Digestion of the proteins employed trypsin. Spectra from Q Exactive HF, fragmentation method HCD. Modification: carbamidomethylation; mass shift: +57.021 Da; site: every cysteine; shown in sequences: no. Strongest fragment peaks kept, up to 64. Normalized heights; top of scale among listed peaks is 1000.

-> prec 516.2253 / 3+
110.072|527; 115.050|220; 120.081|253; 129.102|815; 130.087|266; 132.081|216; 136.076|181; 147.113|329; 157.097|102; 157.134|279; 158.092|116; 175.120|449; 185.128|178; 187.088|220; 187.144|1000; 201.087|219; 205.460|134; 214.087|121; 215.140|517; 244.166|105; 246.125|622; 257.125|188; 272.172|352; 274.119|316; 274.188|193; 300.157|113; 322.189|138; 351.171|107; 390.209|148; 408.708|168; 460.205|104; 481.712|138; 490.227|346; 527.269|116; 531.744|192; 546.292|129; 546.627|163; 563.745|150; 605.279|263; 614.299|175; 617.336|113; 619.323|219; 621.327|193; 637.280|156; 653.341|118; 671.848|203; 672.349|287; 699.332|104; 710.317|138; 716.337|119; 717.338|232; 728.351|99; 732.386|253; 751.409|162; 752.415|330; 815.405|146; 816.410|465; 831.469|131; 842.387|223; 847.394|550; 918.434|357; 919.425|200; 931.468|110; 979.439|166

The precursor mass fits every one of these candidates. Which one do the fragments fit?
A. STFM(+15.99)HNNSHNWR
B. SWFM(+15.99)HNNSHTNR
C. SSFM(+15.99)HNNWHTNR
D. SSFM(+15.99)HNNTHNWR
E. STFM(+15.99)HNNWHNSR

Option B.

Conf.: 0.99
Annotation:
y1: 175.120
y3: 390.209
y4: 527.269
y5: 614.299
y6: 728.351
y7: 842.387
y8: 979.439
y8++: 490.227
y9++: 563.745
y10++: 637.280
b2: 274.119
y1-NH3: 158.092
y8-NH3++: 481.712
y9-CH4SO++: 531.744
y10-CH4SO++: 605.279
a2: 246.125
Imm-H: 110.072
Imm-F: 120.081